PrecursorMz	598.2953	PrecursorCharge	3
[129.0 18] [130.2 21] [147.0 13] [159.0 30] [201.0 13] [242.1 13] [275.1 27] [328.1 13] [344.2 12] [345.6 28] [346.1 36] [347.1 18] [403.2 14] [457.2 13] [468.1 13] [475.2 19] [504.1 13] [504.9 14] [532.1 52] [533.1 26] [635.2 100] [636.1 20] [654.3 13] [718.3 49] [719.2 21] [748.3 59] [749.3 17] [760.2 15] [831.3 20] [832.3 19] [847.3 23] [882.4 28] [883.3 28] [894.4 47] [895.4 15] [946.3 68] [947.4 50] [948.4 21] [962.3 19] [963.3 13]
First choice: RVM[Oxidation]EWLDVLC[Carbamidomethyl]EAGAK (99%)
Modifications: oxidation on M3 and carbamidomethylation on C10
Elemental formula: C77H125N21O24S2
Precursor error: -0.4 ppm
Intensity explained: 69%
Bond coverage: 11 of 14
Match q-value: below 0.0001
Protein match: Radical SAM (Tery_4389, Q10WJ6)
Protein's organism: Trichodesmium erythraeum
Fragment annotation: y1+ +K at 147.0, y3+ +GA at 275.1, y4+ +A at 346.1, y5+ +E at 475.2, y6+ +C[Carbamidomethyl] at 635.2, y7+ +L at 748.3, y8+ +V at 847.3, y9+ +D at 962.3, b3+ +RVM[Oxidation] at 403.2, b4+ +E at 532.1, b5+ +W at 718.3, b6+ +L at 831.3, b7+ +D at 946.3, y2-NH3+ at 201.0, y4-H2O+ at 328.1, y5-H2O+ at 457.2, a1+ or y1-H2O+ at 129.0, b12++ or y13-H2O++ at 760.2, Imm-W at 159.0, y6+ 13C at 636.1, b5+ 13C at 719.2, y7+ 13C at 749.3, b7+ 13C at 947.4, y9+ 13C at 963.3

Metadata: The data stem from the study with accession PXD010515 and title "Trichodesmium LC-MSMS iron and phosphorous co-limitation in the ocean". Source species: Trichodesmium erythraeum IMS101. Enzyme used for proteolysis: trypsin. The spectra were recorded on Orbitrap Fusion. The fragment scans are low resolution (about ±0.5 m/z).